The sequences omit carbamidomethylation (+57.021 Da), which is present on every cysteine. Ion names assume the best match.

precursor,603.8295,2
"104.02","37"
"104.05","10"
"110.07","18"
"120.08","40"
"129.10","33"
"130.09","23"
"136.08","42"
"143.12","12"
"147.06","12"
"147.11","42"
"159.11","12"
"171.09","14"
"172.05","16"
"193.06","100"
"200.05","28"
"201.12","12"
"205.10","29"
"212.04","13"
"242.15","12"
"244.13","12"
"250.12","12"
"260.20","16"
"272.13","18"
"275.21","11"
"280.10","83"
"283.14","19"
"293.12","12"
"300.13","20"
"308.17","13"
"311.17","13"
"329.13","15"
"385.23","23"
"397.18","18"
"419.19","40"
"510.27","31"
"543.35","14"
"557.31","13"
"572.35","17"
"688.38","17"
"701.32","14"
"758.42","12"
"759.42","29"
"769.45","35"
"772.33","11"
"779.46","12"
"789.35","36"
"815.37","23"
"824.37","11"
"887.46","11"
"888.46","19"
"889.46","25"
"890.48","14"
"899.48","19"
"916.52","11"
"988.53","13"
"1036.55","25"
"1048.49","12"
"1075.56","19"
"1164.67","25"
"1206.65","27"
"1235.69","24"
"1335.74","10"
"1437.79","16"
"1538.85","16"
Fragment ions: {"147.11": "y(1) +K", "899.48": "y(7)", "1036.55": "y(8) +H", "308.17": "b(3) +GLH", "129.10": "y(1)-H2O", "130.09": "y(1)-NH3", "510.27": "y(8)-NH3++", "143.12": "a(2)", "1206.65": "p", "110.07": "H immonium", "136.08": "Y immonium"}
First choice: GLHYLLEAYK
P(correct): 0.90
Lower-ranked matches: n/a
PTMs: none
Explained intensity: 21%
Cleavages seen: 3 of 9
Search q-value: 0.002
Order not fixed by the main ion series: G1-L2, Y4-Y9

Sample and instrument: Proteins were cut into peptides with trypsin. Multiply charged fragments may be listed at their singly charged m/z, since the data were charge-deconvoluted.